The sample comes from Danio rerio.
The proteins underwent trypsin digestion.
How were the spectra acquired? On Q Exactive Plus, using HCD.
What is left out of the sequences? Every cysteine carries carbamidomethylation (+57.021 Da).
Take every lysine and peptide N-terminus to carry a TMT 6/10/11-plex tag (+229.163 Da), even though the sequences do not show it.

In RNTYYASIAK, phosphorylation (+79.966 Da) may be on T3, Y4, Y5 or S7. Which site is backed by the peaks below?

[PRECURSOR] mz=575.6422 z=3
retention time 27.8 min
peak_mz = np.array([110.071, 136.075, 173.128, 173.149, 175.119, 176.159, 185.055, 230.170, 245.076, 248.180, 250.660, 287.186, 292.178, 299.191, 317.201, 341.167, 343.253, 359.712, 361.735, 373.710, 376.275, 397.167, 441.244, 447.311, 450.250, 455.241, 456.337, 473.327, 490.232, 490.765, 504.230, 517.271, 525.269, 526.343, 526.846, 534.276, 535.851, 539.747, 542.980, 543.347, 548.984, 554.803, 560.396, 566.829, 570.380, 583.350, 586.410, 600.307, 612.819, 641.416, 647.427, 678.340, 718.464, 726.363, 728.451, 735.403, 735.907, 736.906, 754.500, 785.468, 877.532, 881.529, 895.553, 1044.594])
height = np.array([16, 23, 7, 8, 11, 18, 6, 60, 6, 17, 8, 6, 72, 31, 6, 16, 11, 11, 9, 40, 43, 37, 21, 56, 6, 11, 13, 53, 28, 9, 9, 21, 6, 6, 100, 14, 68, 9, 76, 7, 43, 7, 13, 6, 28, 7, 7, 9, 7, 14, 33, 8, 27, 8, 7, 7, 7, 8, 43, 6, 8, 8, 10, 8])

T3 accounts for b3^2 at 341.167 and y7 at 1044.594, which Y4 cannot do. Checked against b3^2 at 341.167, y6 at 881.529 and y7 at 1044.594: T3 fits, no fit for Y5. Supporting ion data: b3^2 at 341.167, y4 at 647.427 and y5 at 718.464. Fit: T3, not S7. Modification site T3, peptide RNT[Phospho]YYASIAK.

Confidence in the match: 99%
Annotation: {"imm(Y)": 136.075, "whole tag": 230.170, "b2^2": 250.660, "b3-H3PO4^2": 292.178, "b3^2": 341.167, "b4-H3PO4^2": 373.710, "y1": 376.275, "y2": 447.311, "b5-H3PO4^2": 455.241, "b5^2": 504.230, "b7-H3PO4^2": 534.276, "b6^2": 539.747, "prec-H3PO4^3": 542.980, "y3": 560.396, "b3-H3PO4": 583.350, "y4": 647.427, "y5": 718.464, "y6": 881.529, "y7": 1044.594}